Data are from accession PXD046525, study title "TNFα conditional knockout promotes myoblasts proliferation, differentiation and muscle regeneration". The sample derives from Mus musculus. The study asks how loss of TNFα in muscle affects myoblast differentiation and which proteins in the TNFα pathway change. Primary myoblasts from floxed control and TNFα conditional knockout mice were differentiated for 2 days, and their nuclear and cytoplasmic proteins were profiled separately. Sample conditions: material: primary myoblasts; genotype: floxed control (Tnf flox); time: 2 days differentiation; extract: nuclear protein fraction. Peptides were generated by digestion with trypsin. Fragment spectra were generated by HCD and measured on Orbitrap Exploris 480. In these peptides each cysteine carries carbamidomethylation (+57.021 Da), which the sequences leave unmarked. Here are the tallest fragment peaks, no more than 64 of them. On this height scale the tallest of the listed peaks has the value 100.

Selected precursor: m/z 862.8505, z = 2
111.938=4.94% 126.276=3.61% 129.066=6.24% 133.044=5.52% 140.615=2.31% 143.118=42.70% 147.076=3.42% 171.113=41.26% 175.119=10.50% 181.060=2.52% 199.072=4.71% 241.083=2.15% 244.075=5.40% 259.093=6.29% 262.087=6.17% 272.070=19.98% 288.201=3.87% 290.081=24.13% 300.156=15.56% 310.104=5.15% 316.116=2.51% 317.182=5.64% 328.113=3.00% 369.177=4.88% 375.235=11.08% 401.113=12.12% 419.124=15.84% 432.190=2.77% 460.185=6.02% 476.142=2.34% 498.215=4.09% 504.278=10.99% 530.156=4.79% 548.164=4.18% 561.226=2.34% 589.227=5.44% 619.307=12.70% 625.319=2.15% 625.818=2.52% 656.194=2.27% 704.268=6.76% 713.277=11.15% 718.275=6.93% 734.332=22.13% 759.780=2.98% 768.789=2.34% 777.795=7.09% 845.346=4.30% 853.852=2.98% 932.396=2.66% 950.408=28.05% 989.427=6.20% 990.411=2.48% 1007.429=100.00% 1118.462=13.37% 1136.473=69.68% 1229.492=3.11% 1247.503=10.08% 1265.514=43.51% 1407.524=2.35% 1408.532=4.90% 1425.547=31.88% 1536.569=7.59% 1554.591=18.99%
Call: AVECEEGSEDDESLR
Assignment confidence: 0.99
Modified residues: only the fixed ones; Molecular formula: C66H105N19O33S; Theoretical neutral mass: 1723.6843 Da; Explained intensity: 89%; Protein match: Cleavage and polyadenylation specificity factor subunit 3 (Cpsf3, Q9QXK7); Location: 652-666; Taxon: Mus musculus; Residues the ladder does not order: A1-V2
Matched peaks: immonium C(cam) (133.044) | a2 (143.118) | b2 (171.113) | y1 (175.119) | int. EE-18 (241.083) | int. EE (259.093) | int. EC-28 (262.087) | int. EC-18 (272.070) | y2 (288.201) | int. EC (290.081) | b3 (300.156) | int. EEG (316.116) | y3 (375.235) | int. ECE-18 (401.113) | int. ECE (419.124) | y7^2 (432.190) | b4 (460.185) | int. CEEG (476.142) | y4 (504.278) | int. ECEE (548.164) | b5 (589.227) | y5 (619.307) | y12-18^2 (704.268) | y12^2 (713.277) | b6 (718.275) | y6 (734.332) | y13-18^2 (768.789) | y13^2 (777.795) | prec-18^2 (853.852) | y8-18 (932.396) | y8 (950.408) | y9-18 (989.427) | y9-17 (990.411) | y9 (1007.429) | y10-18 (1118.462) | y10 (1136.473) | y11-18 (1247.503) | y11 (1265.514) | y12-18 (1407.524) | y12 (1425.547) | y13-18 (1536.569) | y13 (1554.591)